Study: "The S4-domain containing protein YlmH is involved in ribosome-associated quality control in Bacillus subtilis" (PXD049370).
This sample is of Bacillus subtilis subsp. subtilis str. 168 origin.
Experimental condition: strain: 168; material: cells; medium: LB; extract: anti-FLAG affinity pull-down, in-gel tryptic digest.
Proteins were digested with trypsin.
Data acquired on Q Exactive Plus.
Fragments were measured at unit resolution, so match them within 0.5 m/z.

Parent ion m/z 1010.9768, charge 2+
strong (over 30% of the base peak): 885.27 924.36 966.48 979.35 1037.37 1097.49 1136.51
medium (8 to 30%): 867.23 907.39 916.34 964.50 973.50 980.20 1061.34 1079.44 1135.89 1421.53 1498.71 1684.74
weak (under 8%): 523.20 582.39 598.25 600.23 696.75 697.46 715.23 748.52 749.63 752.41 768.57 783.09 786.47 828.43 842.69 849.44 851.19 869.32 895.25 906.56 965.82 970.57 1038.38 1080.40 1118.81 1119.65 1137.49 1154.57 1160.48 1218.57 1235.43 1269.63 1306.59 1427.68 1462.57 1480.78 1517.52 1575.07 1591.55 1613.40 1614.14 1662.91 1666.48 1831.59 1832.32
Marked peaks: 523.20 is y5, 752.41 is y8 +GTA, 867.23 is y9 +D, 924.36 is y10 +G, 1037.37 is y11 +L, 1136.51 is y12 +V, 1235.43 is y13 +V, 1306.59 is y14 +A, 1421.53 is y15 +D, 1591.55 is y17 +GL, 1662.91 is y18 +A, 600.23 is b7, 715.23 is b8 +D, 786.47 is b9 +A, 885.27 is b10 +V, 1097.49 is b12 +VL, 1154.57 is b13 +G, 1269.63 is b14 +D, 1427.68 is b16 +GT, 1498.71 is b17 +A, 1684.74 is b19 +DA, 907.39 is y10-NH3, 1218.57 is y13-NH3, 582.39 is b7-H2O, 966.48 is b11-H2O, 1079.44 is b12-H2O, 1480.78 is b17-H2O, 1038.38 is y11+i, 1080.40 is b12-H2O+i, 1137.49 is y12+i
Candidates:
* TADAAGLDAVVLGDGTADAFNG (99%)
Modified residues: none | Monoisotopic mass: 2019.9385 Da | Mass error: +0.3 ppm | Cleavages seen: 13 of 21 | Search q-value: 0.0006 | Specificity: one end was not made by the enzyme | Residues whose order the peaks leave open: T1-A4, G6-L7, G15-T16, D18-A19, F20-G22